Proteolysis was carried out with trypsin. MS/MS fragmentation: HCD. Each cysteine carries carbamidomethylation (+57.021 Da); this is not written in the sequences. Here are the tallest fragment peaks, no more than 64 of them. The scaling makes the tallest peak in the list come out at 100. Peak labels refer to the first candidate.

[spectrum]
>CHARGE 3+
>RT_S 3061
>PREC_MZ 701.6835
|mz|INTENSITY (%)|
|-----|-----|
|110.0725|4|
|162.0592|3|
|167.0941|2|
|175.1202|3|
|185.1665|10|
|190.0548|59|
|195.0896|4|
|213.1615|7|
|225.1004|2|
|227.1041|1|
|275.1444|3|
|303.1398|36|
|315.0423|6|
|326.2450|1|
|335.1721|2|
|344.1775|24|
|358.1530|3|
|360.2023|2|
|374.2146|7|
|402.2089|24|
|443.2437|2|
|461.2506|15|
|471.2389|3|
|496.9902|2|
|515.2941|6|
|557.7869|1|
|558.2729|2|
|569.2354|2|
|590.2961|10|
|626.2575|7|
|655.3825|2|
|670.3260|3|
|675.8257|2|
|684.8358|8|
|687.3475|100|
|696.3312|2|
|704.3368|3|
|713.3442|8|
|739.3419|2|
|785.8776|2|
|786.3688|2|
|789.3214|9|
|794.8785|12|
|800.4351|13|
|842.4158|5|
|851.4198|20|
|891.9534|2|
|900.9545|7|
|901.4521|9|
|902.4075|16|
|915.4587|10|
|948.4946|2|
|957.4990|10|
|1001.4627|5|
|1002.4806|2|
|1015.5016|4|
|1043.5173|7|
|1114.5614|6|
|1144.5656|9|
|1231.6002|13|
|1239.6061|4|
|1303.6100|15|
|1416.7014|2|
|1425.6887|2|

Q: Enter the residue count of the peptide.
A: 18 residues long.

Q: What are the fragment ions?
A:
175.1202  y1 +R
360.2023  y3 +NA
461.2506  y4 +T
590.2961  y5 +E
687.3475  y6 +P
344.1775  y6^2+
800.4351  y7 +L
915.4587  y8 +D
1043.5173  y9 +Q
1144.5656  y10 +T
1231.6002  y11 +S
684.8358  y12^2+ +H
1425.6887  y13 +G
713.3442  y13^2+
794.8785  y14^2+ +Y
851.4198  y15^2+ +L
900.9545  y16^2+ +V
957.4990  y17^2+ +L
190.0548  b1 +[Acetyl]-M[Oxidation]
303.1398  b2 +L
402.2089  b3 +V
515.2941  b4 +L
1303.6100  b11
1416.7014  b12 +L
443.2437  y4-H2O
670.3260  y6-NH3
335.1721  y6-H2O^2+
675.8257  y12-H2O^2+
704.3368  y13-H2O^2+
785.8776  y14-H2O^2+
786.3688  y14-NH3^2+
842.4158  y15-H2O^2+
891.9534  y16-H2O^2+
948.4946  y17-H2O^2+
471.2389  b8-H2O^2+
1239.6061  b11-CH4SO
162.0592  a1
275.1444  a2
374.2146  a3
167.0941  int(GH-CO)
185.1665  int(LV-CO)
195.0896  int(GH)
213.1615  int(LV)
225.1004  int(HS)
227.1041  int(PE)
326.2450  int(LVL)
358.1530  int(YGH)
110.0725  imm(H)
901.4521  y16^2+ iso1

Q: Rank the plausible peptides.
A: [Acetyl]-M[Oxidation]LVLYGHSTQDLPETNAR
How sure: 0.99

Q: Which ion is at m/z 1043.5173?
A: m/z 1043.5173, ion y9, the last 9 residues (QDLPETNAR), charge 1+.

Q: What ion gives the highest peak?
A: It is y6 at m/z 687.3475: the last 6 residues (PETNAR), charge 1+.